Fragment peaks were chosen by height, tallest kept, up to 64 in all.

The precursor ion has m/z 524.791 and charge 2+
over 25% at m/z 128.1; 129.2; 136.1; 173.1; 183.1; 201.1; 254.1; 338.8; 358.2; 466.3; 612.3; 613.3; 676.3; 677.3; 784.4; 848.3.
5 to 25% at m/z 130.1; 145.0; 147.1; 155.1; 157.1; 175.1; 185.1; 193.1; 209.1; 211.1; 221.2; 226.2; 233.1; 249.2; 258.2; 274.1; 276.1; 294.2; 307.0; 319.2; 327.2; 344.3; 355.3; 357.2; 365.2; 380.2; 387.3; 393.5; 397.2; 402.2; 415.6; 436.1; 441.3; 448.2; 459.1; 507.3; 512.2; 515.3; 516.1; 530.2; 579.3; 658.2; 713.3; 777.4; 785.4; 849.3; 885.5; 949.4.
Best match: VTATPLM(ox)TAK (99%)
Molecular formula: C45H81N11O15S
Calculated monoisotopic mass: 1047.5634 Da
Share of listed intensity explained: 44%
Bond coverage: 8 of 9
From protein: Pre-rRNA-processing protein TSR2 homolog (Tsr2, Q8C8T8)
Location: 122-131
Species: Mus musculus
Residues whose order the peaks leave open: T8-A9
Explained peaks: 147.1 -> y1; 319.2 -> y3; 466.3 -> y4; 579.3 -> y5; 676.3 -> y6; 338.8 -> y6(2+); 777.4 -> y7; 848.3 -> y8; 949.4 -> y9; 201.1 -> b2; 129.2 -> y1-H2O; 448.2 -> y4-H2O; 183.1 -> b2-H2O; 254.1 -> b3-H2O; 355.3 -> b4-H2O; 173.1 -> a2; 677.3 -> y6 13C; 849.3 -> y8 13C

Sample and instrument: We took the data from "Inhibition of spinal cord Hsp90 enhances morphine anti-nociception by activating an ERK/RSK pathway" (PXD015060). The sample material stems from Mus musculus. Experimental condition: material: spinal cord lysate; extract: SDS-PAGE gel slice, in-gel trypsin digest. Instrument of acquisition: Orbitrap Fusion Lumos. MS2 resolution: low (0.5 m/z tolerance).